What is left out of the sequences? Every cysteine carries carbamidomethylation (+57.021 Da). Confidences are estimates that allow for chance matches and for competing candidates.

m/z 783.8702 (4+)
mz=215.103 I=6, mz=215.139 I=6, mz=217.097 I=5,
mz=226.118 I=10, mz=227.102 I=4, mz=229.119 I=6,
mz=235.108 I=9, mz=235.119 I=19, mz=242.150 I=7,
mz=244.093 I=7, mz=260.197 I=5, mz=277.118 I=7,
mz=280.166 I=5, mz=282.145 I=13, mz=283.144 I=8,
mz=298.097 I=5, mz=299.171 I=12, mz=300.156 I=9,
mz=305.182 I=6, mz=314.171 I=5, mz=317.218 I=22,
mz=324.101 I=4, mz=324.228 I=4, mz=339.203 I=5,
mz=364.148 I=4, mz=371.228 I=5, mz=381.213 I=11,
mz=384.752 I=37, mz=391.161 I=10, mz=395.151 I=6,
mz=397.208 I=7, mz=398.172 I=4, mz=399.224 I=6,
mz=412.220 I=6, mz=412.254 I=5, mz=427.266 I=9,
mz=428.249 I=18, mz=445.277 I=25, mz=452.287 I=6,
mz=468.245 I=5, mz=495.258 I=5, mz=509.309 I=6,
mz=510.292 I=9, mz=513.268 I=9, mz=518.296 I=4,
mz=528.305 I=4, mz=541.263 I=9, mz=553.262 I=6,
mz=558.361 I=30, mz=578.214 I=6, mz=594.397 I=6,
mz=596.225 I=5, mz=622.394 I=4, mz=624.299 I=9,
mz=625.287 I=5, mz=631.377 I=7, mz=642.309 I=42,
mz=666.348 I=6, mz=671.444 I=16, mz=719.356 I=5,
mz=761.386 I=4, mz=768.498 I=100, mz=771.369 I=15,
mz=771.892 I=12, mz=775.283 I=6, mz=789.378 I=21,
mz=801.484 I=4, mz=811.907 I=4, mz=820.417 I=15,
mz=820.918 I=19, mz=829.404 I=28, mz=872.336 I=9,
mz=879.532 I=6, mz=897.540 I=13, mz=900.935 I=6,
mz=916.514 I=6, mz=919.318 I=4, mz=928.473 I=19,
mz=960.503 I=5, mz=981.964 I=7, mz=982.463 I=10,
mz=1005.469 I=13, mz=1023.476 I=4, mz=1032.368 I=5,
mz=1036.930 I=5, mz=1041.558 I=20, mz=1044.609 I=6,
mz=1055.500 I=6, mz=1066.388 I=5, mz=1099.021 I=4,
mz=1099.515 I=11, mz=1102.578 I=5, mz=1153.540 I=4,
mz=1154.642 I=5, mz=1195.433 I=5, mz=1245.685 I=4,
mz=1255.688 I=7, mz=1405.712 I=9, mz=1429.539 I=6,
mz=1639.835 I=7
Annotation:
internal FS-H2O 217.097
internal EP 227.102
internal FS 235.108
internal PH 235.119
internal IQ 242.150
internal NE 244.093
y2 260.197
internal EF 277.118
b3-H2O 282.145
internal HC 298.097
internal IQG 299.171
b3 300.156
y3 317.218
internal YC 324.101
internal PLI 324.228
internal SFE 364.148
a4 371.228
b4-H2O 381.213
y7++ 384.752
internal NEF 391.161
internal CPH 395.151
internal SFY 398.172
b4 399.224
internal PTVN 412.220
internal LIQG 412.254
y4-H2O 427.266
y4-NH3 428.249
y4 445.277
internal PLIQ 452.287
b5-H2O 495.258
internal PLIQG 509.309
b5 513.268
internal PTVNE 541.263
y5 558.361
internal PHCNS 596.225
internal PLIQGL 622.394
b6-H2O 624.299
b6-NH3 625.287
b6 642.309
y6 671.444
a7 761.386
y7 768.498
b7-H2O 771.369
y13++ 771.892
b7 789.378
y14-NH3++ 811.907
y14++ 820.417
y14++ iso1 820.918
y8-H2O 879.532
y8 897.540
y16++ 981.964
y16++ iso1 982.463
b9-H2O 1005.469
b9 1023.476
y9 1044.609
y17++ 1055.500
y18++ 1099.021
y11 1245.685
y12 1405.712
y14 1639.835
Interpretation: TPTVNEFFSFYCPHCNSFEPLIQGLK (prob. 0.99)
Modified residues: only the fixed ones
Intensity explained: 71%
Backbone bonds with an ion: 20 of 25
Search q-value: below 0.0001
Protein: Thiol:disulfide interchange protein (dsbA, B6ENZ4)
Position in protein: 46-71
Species: Aliivibrio salmonicida
Neutral mass: 3131.452 Da

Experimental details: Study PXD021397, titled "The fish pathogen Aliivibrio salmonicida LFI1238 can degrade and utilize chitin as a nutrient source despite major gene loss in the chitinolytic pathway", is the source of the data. The sample analysed here came from Aliivibrio salmonicida LFI1238. The sample: strain: LFI1238; medium: minimal medium with 1% beta-chitin as sole carbon source; time: mid-exponential phase. The digestion used trypsin. Tandem mass spectra were obtained on Q Exactive by means of HCD fragmentation.